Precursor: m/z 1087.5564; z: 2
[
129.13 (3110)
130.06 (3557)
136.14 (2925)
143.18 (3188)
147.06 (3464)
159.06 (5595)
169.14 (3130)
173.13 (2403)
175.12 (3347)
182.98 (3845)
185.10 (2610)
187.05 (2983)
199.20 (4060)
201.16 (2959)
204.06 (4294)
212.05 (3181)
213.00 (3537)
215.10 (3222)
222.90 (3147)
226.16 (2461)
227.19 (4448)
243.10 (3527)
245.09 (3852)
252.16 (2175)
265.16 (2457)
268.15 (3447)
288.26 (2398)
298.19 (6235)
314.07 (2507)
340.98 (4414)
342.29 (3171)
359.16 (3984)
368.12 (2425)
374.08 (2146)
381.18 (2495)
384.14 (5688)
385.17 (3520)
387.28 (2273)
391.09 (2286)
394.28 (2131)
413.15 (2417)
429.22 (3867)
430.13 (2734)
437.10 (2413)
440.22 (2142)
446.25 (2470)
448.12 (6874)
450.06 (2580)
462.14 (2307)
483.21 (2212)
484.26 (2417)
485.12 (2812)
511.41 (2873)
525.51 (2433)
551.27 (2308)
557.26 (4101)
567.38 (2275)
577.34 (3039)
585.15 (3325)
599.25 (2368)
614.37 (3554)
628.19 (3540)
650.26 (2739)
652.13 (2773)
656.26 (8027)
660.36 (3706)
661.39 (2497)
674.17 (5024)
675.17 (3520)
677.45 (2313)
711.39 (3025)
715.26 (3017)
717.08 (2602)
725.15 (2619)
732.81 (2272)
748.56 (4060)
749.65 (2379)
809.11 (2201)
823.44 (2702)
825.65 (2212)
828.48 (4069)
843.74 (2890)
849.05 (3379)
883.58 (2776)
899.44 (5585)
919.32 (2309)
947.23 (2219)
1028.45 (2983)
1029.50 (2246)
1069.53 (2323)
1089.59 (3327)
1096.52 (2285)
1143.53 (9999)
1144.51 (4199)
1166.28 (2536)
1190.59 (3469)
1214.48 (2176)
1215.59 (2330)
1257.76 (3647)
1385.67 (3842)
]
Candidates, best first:
- ILATEGGM(ox)ELDEAGDVIGVLR	confident
Molecular formula: C92H156N24O34S
Protein match: Nitric oxide synthase 3 (Nos3, P70313)
Protein positions: 1129-1149
Protein's organism: Mus musculus
Residues the ladder does not order: T4-G6, G7-M8, E9-L10, G14-D15, I17-G18
Peak identities: {"y(1)": 175.12, "y(2)": 288.26, "y(3)": 387.28, "y(5)": 557.26, "y(6)": 656.26, "y(8)": 828.48, "y(9)": 899.44, "y(10)": 1028.45, "y(11)": 1143.53, "y(13)": 1385.67, "b(2)": 227.19, "b(3)": 298.19, "b(6)": 585.15, "b(4)-H2O": 381.18, "a(2)": 199.20, "y(10) iso1": 1029.50, "y(11) iso1": 1144.51}

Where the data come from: Organism of origin: Mus musculus. Sample conditions: material: endothelial cells. Acquisition instrument: Orbitrap Fusion Lumos. The fragment scans are low resolution (about ±0.5 m/z).